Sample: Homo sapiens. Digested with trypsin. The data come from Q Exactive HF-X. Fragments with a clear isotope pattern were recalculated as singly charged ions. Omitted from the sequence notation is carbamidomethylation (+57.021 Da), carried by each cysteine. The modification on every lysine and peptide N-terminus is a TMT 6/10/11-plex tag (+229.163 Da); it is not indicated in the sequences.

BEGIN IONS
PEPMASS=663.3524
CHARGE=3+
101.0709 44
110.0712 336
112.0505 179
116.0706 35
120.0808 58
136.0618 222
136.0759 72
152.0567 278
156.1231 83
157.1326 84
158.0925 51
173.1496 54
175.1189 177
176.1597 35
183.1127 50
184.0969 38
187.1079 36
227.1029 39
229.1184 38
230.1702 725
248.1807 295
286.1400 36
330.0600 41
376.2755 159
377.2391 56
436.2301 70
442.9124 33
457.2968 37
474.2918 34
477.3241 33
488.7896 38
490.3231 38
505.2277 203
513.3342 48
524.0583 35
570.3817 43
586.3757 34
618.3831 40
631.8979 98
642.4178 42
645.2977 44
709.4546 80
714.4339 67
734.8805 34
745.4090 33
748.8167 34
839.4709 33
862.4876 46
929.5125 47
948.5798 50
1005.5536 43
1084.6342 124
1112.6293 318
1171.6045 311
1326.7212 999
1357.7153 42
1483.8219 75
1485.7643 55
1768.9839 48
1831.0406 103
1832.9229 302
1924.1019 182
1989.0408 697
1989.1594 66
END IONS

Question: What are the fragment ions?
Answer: y1 at 175.1189; y3 at 436.2301; y10 at 1483.8219; b2 at 505.2277; b3 at 862.4876; b5 at 1112.6293; b7 at 1326.7212; y1-NH3 at 158.0925; y5-NH3 at 645.2977; a5 at 1084.6342; DKL internal at 586.3757; imm H at 110.0712; imm F at 120.0808; intact tag at 230.1702

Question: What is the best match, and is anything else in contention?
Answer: CDKLHVDPENFR
Match probability: 0.99